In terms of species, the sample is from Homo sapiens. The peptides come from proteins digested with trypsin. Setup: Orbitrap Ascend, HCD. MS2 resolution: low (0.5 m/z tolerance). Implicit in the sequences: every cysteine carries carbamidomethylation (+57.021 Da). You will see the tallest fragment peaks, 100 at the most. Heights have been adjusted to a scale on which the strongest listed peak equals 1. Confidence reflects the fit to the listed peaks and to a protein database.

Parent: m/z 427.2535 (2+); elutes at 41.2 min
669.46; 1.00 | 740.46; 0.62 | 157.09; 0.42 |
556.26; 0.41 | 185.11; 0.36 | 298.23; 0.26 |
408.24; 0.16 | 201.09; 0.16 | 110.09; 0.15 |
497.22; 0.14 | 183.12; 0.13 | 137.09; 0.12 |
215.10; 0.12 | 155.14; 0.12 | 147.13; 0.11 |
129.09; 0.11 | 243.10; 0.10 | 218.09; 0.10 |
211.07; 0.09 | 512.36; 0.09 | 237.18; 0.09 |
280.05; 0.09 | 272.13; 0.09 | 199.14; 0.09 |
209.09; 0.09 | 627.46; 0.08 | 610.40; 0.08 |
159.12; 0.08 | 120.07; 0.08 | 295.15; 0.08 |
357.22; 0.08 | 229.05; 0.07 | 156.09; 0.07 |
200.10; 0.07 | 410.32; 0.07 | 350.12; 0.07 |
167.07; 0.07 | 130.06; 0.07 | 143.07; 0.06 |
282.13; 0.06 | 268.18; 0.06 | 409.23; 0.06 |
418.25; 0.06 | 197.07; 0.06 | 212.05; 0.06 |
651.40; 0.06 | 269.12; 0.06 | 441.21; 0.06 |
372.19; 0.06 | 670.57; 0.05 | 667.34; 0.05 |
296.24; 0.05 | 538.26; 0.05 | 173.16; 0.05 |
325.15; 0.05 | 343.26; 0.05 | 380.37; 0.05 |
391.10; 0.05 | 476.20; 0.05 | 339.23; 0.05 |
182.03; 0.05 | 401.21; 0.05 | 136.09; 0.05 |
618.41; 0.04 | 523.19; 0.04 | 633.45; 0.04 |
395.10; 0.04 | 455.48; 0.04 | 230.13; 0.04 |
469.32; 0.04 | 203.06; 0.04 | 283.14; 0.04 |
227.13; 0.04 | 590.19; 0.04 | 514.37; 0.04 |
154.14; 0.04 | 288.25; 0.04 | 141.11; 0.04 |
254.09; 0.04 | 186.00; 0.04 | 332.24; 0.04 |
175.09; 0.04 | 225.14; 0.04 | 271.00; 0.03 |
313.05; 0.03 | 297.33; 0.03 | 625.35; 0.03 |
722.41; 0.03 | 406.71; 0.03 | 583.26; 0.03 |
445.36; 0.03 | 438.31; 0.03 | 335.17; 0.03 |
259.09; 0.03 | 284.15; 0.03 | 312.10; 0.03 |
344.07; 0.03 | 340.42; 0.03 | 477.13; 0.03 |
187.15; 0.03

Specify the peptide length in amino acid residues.
Length: 7 residues.

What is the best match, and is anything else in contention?
LALEELR[+10.0083]
Conf.: 0.98
Next best: none close

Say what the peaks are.
a2 = 157.09; y1 or b2 = 185.11; y2 or b3 = 298.23; y4 = 556.26; y5 = 669.46; y5 M+1 = 670.57; y6-H2O = 722.41; y6 = 740.46

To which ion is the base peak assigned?
That's y5 at m/z 669.46, in other words the last 5 residues (LEELR), charge 1+.

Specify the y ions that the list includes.
y4, y5 and y6.

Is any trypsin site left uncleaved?
There are none.

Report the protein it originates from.
E3 ubiquitin-protein ligase RING2 (RNF2, Q99496), residues 267 to 273; the same sequence is also encoded elsewhere (other genes: 1).